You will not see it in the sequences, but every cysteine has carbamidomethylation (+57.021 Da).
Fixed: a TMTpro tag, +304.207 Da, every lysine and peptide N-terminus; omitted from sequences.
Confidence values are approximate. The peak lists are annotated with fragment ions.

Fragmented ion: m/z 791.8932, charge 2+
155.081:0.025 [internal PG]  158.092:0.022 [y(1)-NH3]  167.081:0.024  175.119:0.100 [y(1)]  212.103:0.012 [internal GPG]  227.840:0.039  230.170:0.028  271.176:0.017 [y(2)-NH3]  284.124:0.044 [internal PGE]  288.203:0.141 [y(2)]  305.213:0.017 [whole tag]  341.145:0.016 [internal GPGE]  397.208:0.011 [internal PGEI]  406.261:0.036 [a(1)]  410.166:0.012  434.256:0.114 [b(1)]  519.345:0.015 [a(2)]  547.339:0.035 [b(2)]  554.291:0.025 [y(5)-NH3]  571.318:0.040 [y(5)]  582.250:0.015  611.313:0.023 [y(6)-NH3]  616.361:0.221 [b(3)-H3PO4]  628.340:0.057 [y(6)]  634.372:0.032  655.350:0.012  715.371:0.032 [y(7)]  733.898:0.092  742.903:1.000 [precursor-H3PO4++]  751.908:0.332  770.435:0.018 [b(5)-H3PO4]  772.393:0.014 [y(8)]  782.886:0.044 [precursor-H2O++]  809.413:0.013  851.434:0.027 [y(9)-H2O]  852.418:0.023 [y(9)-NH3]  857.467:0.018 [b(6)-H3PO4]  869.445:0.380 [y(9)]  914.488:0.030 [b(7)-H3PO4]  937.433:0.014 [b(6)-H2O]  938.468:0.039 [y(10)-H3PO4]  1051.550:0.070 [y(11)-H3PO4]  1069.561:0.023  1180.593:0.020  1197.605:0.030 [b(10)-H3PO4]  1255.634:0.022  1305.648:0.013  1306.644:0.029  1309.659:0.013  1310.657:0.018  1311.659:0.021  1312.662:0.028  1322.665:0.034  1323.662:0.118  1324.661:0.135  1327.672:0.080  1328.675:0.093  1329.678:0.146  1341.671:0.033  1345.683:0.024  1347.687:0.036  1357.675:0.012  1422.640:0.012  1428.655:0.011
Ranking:
* EIS[Phospho]PGSGPGEIR (prob. 0.99)
Theoretical neutral mass: 1581.7724 Da | Precursor error: -0.4 ppm | Share of listed intensity explained: 64% | Bond coverage: 9 of 11 | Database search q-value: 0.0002

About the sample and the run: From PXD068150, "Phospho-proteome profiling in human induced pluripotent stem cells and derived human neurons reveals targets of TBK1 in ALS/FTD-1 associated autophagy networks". Biological source: Homo sapiens. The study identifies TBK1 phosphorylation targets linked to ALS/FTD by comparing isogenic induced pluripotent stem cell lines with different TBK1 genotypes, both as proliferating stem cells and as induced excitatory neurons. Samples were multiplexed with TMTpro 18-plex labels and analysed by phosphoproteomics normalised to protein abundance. Cell pellets lysed in guanidine HCl, reduced, alkylated, LysC/trypsin digested, TMTpro 18-plex labelled and pooled; TiO2 phosphopeptide enrichment with flow-through kept; high-pH reversed-phase fractionation; Orbitrap LC-MS/MS with HCD MS2. Conditions of this sample: method: TMTpro 18-plex, Orbitrap HCD MS2. The proteins underwent trypsin digestion. Acquired with HCD fragmentation.